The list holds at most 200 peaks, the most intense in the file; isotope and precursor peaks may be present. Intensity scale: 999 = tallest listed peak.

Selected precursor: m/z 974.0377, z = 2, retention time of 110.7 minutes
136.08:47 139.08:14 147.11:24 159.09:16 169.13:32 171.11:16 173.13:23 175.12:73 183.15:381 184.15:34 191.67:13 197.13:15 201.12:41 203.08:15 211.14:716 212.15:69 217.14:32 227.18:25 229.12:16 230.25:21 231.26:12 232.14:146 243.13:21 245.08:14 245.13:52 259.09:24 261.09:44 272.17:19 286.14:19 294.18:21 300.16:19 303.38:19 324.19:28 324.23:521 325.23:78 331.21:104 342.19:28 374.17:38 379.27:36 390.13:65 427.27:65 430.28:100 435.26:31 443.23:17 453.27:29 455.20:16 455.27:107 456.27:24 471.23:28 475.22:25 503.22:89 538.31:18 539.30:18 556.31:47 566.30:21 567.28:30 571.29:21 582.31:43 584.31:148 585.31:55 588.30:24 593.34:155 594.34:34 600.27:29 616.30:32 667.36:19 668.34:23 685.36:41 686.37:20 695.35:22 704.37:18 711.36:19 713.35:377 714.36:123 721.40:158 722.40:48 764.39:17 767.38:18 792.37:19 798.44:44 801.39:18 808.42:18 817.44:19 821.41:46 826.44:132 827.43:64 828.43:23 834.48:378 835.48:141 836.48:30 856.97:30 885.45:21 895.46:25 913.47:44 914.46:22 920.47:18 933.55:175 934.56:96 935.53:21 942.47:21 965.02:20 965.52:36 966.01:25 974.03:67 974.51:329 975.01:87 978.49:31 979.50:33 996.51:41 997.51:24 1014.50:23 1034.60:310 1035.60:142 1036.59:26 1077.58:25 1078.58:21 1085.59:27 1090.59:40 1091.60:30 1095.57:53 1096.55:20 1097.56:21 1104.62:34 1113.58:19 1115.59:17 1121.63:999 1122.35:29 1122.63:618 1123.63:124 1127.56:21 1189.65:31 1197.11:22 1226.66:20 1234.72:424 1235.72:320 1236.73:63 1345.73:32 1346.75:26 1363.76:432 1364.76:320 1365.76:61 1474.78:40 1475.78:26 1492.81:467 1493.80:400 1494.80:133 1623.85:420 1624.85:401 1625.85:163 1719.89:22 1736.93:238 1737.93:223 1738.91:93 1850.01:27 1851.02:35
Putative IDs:
* PLLMEEISTVLQYVVGR - 99%
Precursor mass error: +3.2 ppm; Bond coverage: 16 of 16; Protein: Nuclear pore complex protein Nup205 (NUP205, Q92621); Position in protein: 1253-1269; Protein's organism: Homo sapiens
Labelled peaks: 136.08 imm(Y) | 173.13 internal IS-CO | 175.12 y(1) | 183.15 a(2) | 184.15 a(2) isotope | 201.12 internal IS | 211.14 b(2) | 212.15 b(2) isotope | 217.14 internal LM-CO | 227.18 internal LL | 232.14 y(2) | 243.13 internal EI | 245.13 internal LM | 259.09 internal EE | 261.09 internal ME | 324.23 b(3) | 325.23 b(3) isotope | 331.21 y(3) | 374.17 internal LME | 390.13 internal MEE | 427.27 a(4) | 430.28 y(4) | 455.27 b(4) | 456.27 b(4) isotope | 503.22 internal LMEE | 556.31 a(5) | 566.30 b(5)-H2O | 584.31 b(5) | 585.31 b(5) isotope | 593.34 y(5) | 594.34 y(5) isotope | 685.36 a(6) | 695.35 b(6)-H2O | 704.37 y(6)-NH3 | 713.35 b(6) | 714.36 b(6) isotope | 721.40 y(6) | 722.40 y(6) isotope | 798.44 a(7) | 826.44 b(7) | 834.48 y(7) | 835.48 y(7) isotope | 836.48 y(7) 2nd isotope | 895.46 b(8)-H2O | 913.47 b(8) | 933.55 y(8) | 934.56 y(8) isotope | 965.52 precursor-NH3²⁺ | 996.51 b(9)-H2O | 997.51 b(9)-H2O isotope | 1034.60 y(9) | 1035.60 y(9) isotope | 1085.59 a(10) | 1095.57 b(10)-H2O | 1113.58 b(10) | 1121.63 y(10) | 1122.63 y(10) isotope | 1123.63 y(10) 2nd isotope | 1234.72 y(11) | 1235.72 y(11) isotope | 1236.73 y(11) 2nd isotope | 1363.76 y(12) | 1364.76 y(12) isotope | 1365.76 y(12) 2nd isotope | 1474.78 y(13)-H2O | 1475.78 y(13)-H2O isotope | 1492.81 y(13) | 1493.80 y(13) isotope | 1494.80 y(13) 2nd isotope | 1623.85 y(14) | 1624.85 y(14) isotope | 1625.85 y(14) 2nd isotope | 1719.89 y(15)-NH3 | 1736.93 y(15) | 1737.93 y(15) isotope | 1850.01 y(16) | 1851.02 y(16) isotope

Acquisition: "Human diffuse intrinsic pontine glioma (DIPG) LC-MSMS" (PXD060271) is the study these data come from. Origin (species): Homo sapiens. Recorded for this sample: material: cells; extract: anti-Flag immunoprecipitation. enzyme=trypsin. Instrument: Q Exactive HF, HCD.